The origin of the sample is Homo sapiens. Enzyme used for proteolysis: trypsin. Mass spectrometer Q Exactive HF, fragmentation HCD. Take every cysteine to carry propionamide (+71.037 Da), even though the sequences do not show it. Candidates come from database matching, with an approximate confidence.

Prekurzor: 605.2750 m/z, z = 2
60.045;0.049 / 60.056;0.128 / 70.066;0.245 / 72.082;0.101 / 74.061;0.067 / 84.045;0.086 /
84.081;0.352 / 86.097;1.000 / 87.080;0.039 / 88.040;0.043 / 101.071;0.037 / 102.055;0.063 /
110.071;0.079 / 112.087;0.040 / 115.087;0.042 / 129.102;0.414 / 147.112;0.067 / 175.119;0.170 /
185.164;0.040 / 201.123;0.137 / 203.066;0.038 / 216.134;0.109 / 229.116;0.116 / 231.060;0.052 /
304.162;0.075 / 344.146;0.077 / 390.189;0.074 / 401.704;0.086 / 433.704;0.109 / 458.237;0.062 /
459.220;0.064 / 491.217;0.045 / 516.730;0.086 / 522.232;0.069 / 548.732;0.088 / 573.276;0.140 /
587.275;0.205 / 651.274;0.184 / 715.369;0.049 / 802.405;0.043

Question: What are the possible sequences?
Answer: IDDSKEAM(ox)ER
Conf.: 0.99
Lower-ranked matches: -

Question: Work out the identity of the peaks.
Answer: 175.119 = y1 +R, 304.162 = y2 +E, 522.232 = y4 +AM(ox), 651.274 = y5 +E, 390.189 = y6(2+) +K, 433.704 = y7(2+) +S, 491.217 = y8(2+) +D, 548.732 = y9(2+) +D, 229.116 = b2 +ID, 344.146 = b3 +D, 458.237 = y4-CH4SO, 587.275 = y5-CH4SO, 715.369 = y6-CH4SO, 802.405 = y7-CH4SO, 401.704 = y7-CH4SO(2+), 459.220 = y8-CH4SO(2+), 516.730 = y9-CH4SO(2+), 201.123 = a2, 573.276 = prec-CH4SO(2+), 203.066 = internal DS, 216.134 = internal SK, 231.060 = internal DD, 60.045 = immonium S, 84.045 = immonium E-H2O, 84.081 = immonium K-NH3, 86.097 = immonium L/I, 88.040 = immonium D, 102.055 = immonium E, 112.087 = immonium R-NH3

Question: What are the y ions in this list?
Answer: y1, y2, y4, y5, y6, y7, y8 and y9.

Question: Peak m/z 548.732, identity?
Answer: The peak at m/z 548.732 belongs to y9(2+), i.e. the last 9 residues (DDSKEAMER), charge 2+.